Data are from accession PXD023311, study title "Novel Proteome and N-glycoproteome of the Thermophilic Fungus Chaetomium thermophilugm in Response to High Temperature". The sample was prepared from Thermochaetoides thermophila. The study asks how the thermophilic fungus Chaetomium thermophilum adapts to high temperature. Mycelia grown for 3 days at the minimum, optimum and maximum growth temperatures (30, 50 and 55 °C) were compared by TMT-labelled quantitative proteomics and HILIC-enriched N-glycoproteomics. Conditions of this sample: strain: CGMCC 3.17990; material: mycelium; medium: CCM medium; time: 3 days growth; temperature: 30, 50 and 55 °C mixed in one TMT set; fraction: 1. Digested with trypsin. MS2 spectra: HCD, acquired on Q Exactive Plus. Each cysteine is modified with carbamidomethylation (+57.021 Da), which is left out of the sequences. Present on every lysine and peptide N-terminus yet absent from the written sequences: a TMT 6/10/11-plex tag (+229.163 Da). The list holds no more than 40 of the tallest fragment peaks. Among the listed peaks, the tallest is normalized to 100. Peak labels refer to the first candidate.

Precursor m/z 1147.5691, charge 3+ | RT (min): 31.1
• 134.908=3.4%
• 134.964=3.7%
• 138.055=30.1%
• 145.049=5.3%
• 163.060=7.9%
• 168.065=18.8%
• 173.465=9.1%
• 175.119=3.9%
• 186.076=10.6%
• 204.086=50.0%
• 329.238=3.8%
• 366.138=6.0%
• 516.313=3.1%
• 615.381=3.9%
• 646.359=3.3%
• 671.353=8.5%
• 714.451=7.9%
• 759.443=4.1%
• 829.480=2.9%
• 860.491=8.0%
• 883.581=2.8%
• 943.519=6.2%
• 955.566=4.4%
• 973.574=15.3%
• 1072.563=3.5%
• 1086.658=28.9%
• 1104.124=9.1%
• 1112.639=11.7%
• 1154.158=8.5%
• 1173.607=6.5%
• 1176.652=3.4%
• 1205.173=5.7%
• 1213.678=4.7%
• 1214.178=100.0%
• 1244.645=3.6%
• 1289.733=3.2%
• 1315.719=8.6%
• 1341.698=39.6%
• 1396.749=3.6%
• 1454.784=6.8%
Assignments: y1+ +R = 175.119 | y4+ +EIV = 516.313 | y5+ +V = 615.381 | y6+ +V = 714.451 | y7+ +D = 829.480 | y8+ +N = 943.519 | y9+ +E = 1072.563 | y10+ +T = 1173.607 | y11+ +A = 1244.645 | y12+ +P = 1341.698 | y12++ = 671.353 | y13+ +L = 1454.784 | b1+ +V = 329.238 | b6+ = 883.581 | ox HexNAc fragment = 138.055 | ox HexNAc-2H2O = 168.065 | ox HexNAc-H2O = 186.076 | ox HexNAc = 204.086 | ox HexHexNAc = 366.138 | Y0++ = 1112.639 | Y1++ = 1214.178 | Y2++ = 1315.719 | Y3++ = 1396.749
Top hit: VN[Glycan:HexNAc2Hex5]ITILPATENDVVEIVR
Est. probability: 90%
Modifications: an N-glycan of composition HexNAc2Hex5 on N2
Monoisotopic mass: 3439.6906 Da
Organism: Chaetomium thermophilum